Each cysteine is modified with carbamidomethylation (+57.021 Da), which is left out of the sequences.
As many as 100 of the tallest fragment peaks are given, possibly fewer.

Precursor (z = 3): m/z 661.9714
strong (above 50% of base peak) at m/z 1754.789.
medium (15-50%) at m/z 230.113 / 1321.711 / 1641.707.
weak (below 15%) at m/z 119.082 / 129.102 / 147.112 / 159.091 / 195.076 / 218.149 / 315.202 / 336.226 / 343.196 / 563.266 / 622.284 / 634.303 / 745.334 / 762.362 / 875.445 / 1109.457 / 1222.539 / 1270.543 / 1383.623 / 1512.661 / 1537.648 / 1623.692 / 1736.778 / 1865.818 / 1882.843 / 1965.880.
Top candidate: TQLEELEDELQATEDAK + a sodium ion in place of a proton (+21.982 Da) (site open) (90%)
Annotated peaks:
- y1-H2O, 129.102
- y1, 147.112
- y2, 218.149
- b2, 230.113
- a3, 315.202
- b3, 343.196
- y5, 563.266
- y6, 634.303
- y7-NH3, 745.334
- y7, 762.362
- y8, 875.445
- b9, 1109.457
- b10, 1222.539
- y11, 1270.543
- y12, 1383.623
- y13, 1512.661
- y14-H2O, 1623.692
- y14, 1641.707
- y15-H2O, 1736.778
- y15, 1754.789
- y16-NH3, 1865.818
- y16, 1882.843

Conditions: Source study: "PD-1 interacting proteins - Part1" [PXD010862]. The sample was obtained from Mus musculus. The study identifies proteins interacting with the coinhibitory receptor PD-1 in primary mouse CD4+ effector T cells by affinity purification of endogenously Twin-Strep-tagged PD-1 followed by mass spectrometry. Cells from PD-1-OST knock-in mice and from wild-type control mice were left unstimulated or treated with pervanadate for 2, 5 or 15 min, in three independent biological replicates. The sample: material: CD4+ effector T cells; extract: Strep-Tactin affinity purification of PD-1 complexes. Digested with trypsin. The instrument in this experiment was Orbitrap Fusion Lumos. These are deconvoluted peaks, so an ion of higher charge, the precursor included, can appear at its 1+ m/z.